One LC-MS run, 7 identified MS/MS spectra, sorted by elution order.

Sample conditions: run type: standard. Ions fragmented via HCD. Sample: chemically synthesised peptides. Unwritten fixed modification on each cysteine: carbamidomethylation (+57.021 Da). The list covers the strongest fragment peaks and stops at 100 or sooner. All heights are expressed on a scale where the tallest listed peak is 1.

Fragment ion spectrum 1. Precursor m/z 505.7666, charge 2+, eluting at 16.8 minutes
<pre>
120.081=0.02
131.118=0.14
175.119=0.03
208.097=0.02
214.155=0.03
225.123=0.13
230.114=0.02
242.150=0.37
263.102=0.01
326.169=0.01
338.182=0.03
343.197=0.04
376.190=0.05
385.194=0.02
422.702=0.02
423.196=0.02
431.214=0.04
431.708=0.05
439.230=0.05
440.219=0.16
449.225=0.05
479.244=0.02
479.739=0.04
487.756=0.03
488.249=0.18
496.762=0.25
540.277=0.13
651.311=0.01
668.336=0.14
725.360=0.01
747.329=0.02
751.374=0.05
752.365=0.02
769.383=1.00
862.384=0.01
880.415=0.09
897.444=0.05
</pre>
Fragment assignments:
175.119	y1
338.182	y2
439.230	y3
540.277	y4
668.336	y5
769.383	y6
385.194	y6^2+
897.444	y7
449.225	y7^2+
242.150	b2
343.197	b3
651.311	y5-NH3
751.374	y6-H2O
376.190	y6-H2O^2+
880.415	y7-NH3
440.219	y7-H2O^2+
225.123	b2-NH3
326.169	b3-NH3
214.155	a2
496.762	precursor-H2O^2+
230.114	internal QT
Candidates:
1. LQTQTTYR (prob. 99%)
Cleavages seen: 7 of 7

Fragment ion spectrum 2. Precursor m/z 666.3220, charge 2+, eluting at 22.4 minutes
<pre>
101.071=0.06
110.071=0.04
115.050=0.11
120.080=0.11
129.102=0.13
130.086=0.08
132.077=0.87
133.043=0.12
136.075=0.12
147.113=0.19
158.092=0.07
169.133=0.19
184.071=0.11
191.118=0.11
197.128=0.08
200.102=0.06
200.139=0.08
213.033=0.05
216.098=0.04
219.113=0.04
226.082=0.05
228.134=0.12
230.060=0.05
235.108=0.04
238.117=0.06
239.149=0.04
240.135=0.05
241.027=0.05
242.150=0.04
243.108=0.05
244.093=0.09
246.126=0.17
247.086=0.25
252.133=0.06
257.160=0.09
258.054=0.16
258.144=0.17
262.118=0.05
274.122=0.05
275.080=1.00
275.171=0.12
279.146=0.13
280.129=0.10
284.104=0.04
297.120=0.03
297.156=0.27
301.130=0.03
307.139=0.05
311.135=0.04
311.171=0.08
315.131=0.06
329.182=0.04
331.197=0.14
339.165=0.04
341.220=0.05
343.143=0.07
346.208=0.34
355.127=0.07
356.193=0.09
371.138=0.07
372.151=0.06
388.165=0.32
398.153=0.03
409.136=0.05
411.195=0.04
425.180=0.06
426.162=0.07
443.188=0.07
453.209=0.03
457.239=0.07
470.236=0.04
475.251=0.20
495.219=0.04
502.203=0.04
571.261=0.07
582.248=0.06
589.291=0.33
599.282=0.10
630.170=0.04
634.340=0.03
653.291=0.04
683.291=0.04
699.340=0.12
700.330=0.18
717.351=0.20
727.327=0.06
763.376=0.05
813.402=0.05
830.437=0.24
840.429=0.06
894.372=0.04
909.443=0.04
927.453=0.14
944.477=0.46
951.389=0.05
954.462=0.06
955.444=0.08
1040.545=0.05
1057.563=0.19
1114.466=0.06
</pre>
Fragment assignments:
147.113	y1
275.171	y2
346.208	y3
475.251	y4
589.291	y5
717.351	y6
830.437	y7
944.477	y8
1057.563	y9
275.080	b2
388.165	b3
502.203	b4
129.102	y1-H2O
130.086	y1-NH3
257.160	y2-H2O
258.144	y2-NH3
329.182	y3-NH3
457.239	y4-H2O
699.340	y6-H2O
700.330	y6-NH3
813.402	y7-NH3
927.453	y8-NH3
1040.545	y9-NH3
258.054	b2-NH3
371.138	b3-NH3
247.086	a2
200.102	internal AQ
200.139	internal IN-CO
216.098	internal NE-CO
226.082	internal NE-H2O
228.134	internal IN
242.150	internal LQ
243.108	internal QN
244.093	internal NE
246.126	internal CI-CO
274.122	internal CI
297.120	internal NEA-H2O
315.131	internal NEA
341.220	internal INL
356.193	internal NLQ
372.151	internal QNE
443.188	internal QNEA
470.236	internal NLQN
101.071	imm(Q)
133.043	imm(C(cam))
Candidates:
1. NCINLQNEAQK (prob. 99%)
Cleavages seen: 9 of 10

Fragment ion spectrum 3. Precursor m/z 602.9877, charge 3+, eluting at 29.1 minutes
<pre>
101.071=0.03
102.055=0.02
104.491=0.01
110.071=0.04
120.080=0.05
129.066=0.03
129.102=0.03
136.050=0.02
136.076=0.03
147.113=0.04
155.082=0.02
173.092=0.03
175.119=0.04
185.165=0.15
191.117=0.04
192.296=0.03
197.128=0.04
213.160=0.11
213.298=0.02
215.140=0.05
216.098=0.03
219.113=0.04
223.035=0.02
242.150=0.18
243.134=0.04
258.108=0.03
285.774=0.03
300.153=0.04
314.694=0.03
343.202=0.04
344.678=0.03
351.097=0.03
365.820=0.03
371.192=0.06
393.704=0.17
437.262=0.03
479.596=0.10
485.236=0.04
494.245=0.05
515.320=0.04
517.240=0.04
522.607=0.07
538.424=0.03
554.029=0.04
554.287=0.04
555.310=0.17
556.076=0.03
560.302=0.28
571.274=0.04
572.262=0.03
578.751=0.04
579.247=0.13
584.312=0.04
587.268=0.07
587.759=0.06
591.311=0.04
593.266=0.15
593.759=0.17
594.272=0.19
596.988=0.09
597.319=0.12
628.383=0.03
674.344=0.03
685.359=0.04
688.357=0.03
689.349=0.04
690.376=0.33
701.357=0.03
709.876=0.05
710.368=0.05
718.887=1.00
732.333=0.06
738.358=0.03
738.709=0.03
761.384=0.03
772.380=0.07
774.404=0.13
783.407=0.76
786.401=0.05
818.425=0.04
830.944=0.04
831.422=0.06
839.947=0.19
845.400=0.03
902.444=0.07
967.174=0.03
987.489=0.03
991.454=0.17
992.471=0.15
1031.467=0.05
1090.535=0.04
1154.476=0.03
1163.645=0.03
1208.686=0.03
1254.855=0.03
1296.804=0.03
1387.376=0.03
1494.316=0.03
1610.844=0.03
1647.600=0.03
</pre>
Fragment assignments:
147.113	y1
515.320	y5
690.376	y12^2+
718.887	y13^2+
783.407	y14^2+
522.607	y14^3+
839.947	y15^2+
560.302	y15^3+
129.066	b2
242.150	b3
371.192	b4
129.102	y1-H2O
709.876	y13-H2O^2+
710.368	y13-NH3^2+
774.404	y14-H2O^2+
830.944	y15-H2O^2+
101.071	a2
596.988	precursor-H2O^3+
597.319	precursor-NH3^3+
155.082	internal GP
197.128	internal TL-H2O
215.140	internal TL
243.134	internal LE
300.153	internal LEG
102.055	imm(E)
110.071	imm(H)
120.080	imm(F)
Candidates:
1. GALEGPFTHRPEPGTLK (prob. 90%)
Cleavages seen: 6 of 16

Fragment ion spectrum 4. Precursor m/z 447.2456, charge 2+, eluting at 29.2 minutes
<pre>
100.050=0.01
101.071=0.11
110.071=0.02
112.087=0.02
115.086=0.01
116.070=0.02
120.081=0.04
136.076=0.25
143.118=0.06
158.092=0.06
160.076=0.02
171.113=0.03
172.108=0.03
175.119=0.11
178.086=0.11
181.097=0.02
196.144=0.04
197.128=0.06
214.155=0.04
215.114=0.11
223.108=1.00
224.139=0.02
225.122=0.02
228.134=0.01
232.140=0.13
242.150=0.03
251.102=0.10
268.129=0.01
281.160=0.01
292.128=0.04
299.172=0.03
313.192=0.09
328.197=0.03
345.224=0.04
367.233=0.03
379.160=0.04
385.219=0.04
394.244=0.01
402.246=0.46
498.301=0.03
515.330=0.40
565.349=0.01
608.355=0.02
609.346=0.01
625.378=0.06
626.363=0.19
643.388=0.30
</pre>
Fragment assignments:
175.119	y1
232.140	y2
345.224	y3
402.246	y4
515.330	y5
643.388	y6
251.102	b2
379.160	b3
158.092	y1-NH3
215.114	y2-NH3
328.197	y3-NH3
385.219	y4-NH3
498.301	y5-NH3
626.363	y6-NH3
223.108	a2
143.118	internal LG-CO
171.113	internal LG
214.155	internal QL-CO
228.134	internal GIG
242.150	internal QL
292.128	internal YQ
299.172	internal QLG
101.071	imm(Q)
112.087	imm(R-NH3)
136.076	imm(Y)
Candidates:
1. SYQLGIGR (prob. 99%)
Cleavages seen: 6 of 7

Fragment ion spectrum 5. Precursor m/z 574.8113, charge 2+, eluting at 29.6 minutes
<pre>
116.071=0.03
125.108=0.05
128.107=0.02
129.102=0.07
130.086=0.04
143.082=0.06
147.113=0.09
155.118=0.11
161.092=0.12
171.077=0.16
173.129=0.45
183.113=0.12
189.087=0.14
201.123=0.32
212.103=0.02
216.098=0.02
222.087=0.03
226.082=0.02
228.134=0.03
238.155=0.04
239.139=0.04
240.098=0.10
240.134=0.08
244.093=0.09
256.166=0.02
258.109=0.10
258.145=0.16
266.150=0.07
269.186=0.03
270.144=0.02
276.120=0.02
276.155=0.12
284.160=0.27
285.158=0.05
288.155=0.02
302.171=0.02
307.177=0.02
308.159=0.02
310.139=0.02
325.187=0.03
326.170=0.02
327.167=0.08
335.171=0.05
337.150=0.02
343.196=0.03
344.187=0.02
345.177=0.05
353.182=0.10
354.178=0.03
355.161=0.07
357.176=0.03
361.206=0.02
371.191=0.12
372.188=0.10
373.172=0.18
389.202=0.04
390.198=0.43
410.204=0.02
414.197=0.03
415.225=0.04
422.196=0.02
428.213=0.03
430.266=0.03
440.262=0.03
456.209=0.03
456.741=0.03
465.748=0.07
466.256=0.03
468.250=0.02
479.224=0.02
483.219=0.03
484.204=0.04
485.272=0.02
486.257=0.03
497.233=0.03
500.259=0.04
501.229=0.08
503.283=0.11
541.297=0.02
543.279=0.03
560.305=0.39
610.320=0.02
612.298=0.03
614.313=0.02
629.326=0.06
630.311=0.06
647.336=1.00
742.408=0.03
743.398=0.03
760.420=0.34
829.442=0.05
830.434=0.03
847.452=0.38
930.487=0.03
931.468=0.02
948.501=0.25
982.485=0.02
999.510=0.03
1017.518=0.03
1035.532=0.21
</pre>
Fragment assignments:
147.113	y1
276.155	y2
390.198	y3
503.283	y4
560.305	y5
647.336	y6
760.420	y7
847.452	y8
948.501	y9
1035.532	y10
201.123	b2
302.171	b3
389.202	b4
129.102	y1-H2O
130.086	y1-NH3
258.145	y2-H2O
372.188	y3-H2O
373.172	y3-NH3
485.272	y4-H2O
486.257	y4-NH3
543.279	y5-NH3
629.326	y6-H2O
630.311	y6-NH3
742.408	y7-H2O
743.398	y7-NH3
829.442	y8-H2O
830.434	y8-NH3
415.225	y8-H2O^2+
930.487	y9-H2O
931.468	y9-NH3
465.748	y9-H2O^2+
1017.518	y10-H2O
183.113	b2-H2O
284.160	b3-H2O
371.191	b4-H2O
173.129	a2
361.206	a4
161.092	internal ST-CO
171.077	internal ST-H2O
189.087	internal ST
216.098	internal NE-CO
226.082	internal NE-H2O
228.134	internal LN
244.093	internal NE
258.109	internal STS-H2O
270.144	internal SLS-H2O
276.120	internal STS
285.158	internal GLN
288.155	internal SLS
345.177	internal SLSG
357.176	internal LNE
414.197	internal GLNE
Candidates:
1. LSTSLSGLNEK (prob. 99%)
Cleavages seen: 10 of 10

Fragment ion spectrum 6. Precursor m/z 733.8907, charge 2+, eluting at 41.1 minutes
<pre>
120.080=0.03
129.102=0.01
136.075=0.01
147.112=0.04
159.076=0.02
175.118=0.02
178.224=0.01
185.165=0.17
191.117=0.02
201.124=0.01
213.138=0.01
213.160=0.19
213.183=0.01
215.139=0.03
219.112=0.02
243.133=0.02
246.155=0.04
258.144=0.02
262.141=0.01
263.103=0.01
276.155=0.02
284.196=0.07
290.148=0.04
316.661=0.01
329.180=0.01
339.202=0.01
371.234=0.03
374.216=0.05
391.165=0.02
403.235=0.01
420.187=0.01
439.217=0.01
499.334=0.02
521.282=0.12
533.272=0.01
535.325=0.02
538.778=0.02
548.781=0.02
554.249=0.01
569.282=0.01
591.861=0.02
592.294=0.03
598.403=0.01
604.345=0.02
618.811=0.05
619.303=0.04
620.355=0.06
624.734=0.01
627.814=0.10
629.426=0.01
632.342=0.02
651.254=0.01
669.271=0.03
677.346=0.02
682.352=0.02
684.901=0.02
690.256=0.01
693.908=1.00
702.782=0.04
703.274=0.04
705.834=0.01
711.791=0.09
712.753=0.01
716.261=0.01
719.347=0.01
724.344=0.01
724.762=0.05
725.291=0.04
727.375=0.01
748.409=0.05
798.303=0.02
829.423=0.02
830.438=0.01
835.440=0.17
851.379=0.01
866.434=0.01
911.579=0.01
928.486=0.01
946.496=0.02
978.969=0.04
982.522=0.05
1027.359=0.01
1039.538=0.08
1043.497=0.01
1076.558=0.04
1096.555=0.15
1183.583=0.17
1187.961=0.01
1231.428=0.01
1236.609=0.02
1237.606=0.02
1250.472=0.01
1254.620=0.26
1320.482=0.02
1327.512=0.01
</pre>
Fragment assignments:
175.118	y1
246.155	y2
374.216	y3
521.282	y4
620.355	y5
748.409	y6
835.440	y7
982.522	y8
1039.538	y9
1096.555	y10
548.781	y10^2+
1183.583	y11
592.294	y11^2+
1254.620	y12
627.814	y12^2+
677.346	y13^2+
213.160	b2
284.196	b3
371.234	b4
632.342	b7
946.496	b10
1236.609	y12-H2O
1237.606	y12-NH3
618.811	y12-H2O^2+
619.303	y12-NH3^2+
829.423	b9-H2O
928.486	b10-H2O
1076.558	b11-NH3
185.165	a2
604.345	a7
159.076	internal AS
258.144	internal VAS
420.187	internal GFSQ
120.080	imm(F)
Candidates:
1. LVASGGFSQVFQAR (prob. 99%)
Cleavages seen: 13 of 13

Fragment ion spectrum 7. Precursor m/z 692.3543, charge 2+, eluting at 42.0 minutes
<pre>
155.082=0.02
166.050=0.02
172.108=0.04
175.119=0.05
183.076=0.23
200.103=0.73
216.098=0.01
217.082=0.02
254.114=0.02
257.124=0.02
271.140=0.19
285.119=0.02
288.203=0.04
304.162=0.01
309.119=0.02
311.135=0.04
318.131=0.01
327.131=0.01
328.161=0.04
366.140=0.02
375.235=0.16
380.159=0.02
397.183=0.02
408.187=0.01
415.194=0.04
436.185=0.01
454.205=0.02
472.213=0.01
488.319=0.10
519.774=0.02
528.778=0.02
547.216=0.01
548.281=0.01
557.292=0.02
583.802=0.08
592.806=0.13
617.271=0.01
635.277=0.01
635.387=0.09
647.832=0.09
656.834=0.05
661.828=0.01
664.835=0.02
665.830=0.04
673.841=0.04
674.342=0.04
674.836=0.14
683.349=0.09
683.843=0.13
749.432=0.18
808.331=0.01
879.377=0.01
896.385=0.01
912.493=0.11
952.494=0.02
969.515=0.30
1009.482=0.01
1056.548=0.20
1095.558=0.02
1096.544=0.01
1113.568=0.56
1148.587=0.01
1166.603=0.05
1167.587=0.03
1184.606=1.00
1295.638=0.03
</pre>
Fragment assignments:
175.119	y1
288.203	y2
375.235	y3
488.319	y4
635.387	y5
749.432	y6
912.493	y7
969.515	y8
1056.548	y9
528.778	y9^2+
1113.568	y10
557.292	y10^2+
1184.606	y11
592.806	y11^2+
656.834	y12^2+
200.103	b2
271.140	b3
328.161	b4
415.194	b5
472.213	b6
635.277	b7
896.385	b9
1009.482	b10
952.494	y8-NH3
519.774	y9-H2O^2+
1095.558	y10-H2O
1096.544	y10-NH3
548.281	y10-H2O^2+
1166.603	y11-H2O
1167.587	y11-NH3
583.802	y11-H2O^2+
1295.638	y12-NH3
647.832	y12-H2O^2+
183.076	b2-NH3
254.114	b3-NH3
311.135	b4-NH3
397.183	b5-H2O
454.205	b6-H2O
617.271	b7-H2O
172.108	a2
683.349	precursor-H2O^2+
683.843	precursor-NH3^2+
216.098	internal AGS
257.124	internal QAG
Candidates:
1. AQAGSGYNFLSLR (prob. 99%)
Cleavages seen: 12 of 12